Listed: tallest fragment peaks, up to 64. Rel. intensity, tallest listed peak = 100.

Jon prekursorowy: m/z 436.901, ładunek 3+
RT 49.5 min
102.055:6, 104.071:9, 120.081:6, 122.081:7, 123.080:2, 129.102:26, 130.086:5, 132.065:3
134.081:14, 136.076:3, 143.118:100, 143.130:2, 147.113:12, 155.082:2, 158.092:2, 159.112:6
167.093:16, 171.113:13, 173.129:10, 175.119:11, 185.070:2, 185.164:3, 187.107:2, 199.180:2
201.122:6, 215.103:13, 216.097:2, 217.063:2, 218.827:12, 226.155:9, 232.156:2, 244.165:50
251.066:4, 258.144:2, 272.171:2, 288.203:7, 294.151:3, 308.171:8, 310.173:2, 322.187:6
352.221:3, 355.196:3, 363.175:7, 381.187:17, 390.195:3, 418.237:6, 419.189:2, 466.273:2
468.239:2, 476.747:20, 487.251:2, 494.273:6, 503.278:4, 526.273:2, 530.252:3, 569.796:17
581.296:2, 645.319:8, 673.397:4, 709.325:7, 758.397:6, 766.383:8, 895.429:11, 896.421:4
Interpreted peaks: 147.113: y1 +K, 244.165: y2 +P, 187.107: y3(2+) +E, 645.319: y6 +SNA, 758.397: y7 +I, 476.747: y8(2+) +H(+57.02), 526.273: y9(2+) +V, 569.796: y10(2+) +S, 171.113: b2 +GI, 258.144: b3 +S, 129.102: y1-18, 130.086: y1-17, 226.155: y2-18, 355.196: y3-18, 143.118: a2, 173.129: internal-IS-28, 201.122: internal-IS, 308.171: internal-H(+57.02)I, 363.175: internal-SVH(+57.02)-18, 381.187: internal-SVH(+57.02), 494.273: internal-ISVH(+57.02), 102.055: E immonium
Proposed peptide: GISVH(+57.02)ISNAEPK, likely, 75%
Neutral mass: 1307.681 Da

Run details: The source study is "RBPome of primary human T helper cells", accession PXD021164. Species of origin: Homo sapiens. The sample: material: CD4+ T helper cells (TH0 culture); treatment: UV crosslinking; extract: oligo-dT RNA interactome capture eluate, RNase treated. The digesting enzyme was trypsin. Setup: Q Exactive HF, HCD.